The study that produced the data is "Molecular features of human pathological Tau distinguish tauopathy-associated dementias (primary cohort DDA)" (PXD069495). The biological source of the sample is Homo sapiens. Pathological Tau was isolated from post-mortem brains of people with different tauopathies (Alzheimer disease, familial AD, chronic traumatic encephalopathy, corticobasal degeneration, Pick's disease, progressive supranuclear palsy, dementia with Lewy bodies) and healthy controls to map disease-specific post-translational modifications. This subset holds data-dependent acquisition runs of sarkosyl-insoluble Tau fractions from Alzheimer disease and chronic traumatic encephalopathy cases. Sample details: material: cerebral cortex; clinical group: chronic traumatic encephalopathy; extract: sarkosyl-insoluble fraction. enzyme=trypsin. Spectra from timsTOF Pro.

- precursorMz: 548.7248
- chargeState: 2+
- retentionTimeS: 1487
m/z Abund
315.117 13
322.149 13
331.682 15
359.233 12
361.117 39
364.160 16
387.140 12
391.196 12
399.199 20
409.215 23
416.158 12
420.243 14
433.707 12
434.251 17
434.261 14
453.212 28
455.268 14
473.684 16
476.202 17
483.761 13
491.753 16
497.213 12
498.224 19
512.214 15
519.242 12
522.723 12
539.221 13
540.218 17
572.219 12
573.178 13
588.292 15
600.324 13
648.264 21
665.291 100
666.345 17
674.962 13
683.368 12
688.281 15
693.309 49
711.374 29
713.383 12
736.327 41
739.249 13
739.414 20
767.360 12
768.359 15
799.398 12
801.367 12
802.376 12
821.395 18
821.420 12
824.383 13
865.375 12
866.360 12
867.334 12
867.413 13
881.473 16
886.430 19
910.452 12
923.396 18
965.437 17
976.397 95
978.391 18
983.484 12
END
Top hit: C(pam)GEAPDYDR - very high, 98%
Elemental formula: C44H65N13O18S | Calculated monoisotopic mass: 1095.4291 Da | Precursor mass error: +5.4 ppm | Taxon: Homo sapiens | Neutral mass: 1095.435 Da
Peak assignments:
| m/z | ion |
|---|---|
| 453.21 | y(3) |
| 665.29 | y(5) |
| 736.33 | y(6) |
| 865.38 | y(7) |
| 361.12 | b(3) |
| 648.26 | y(5)-NH3 |
| 540.22 | precursor-NH3²⁺ |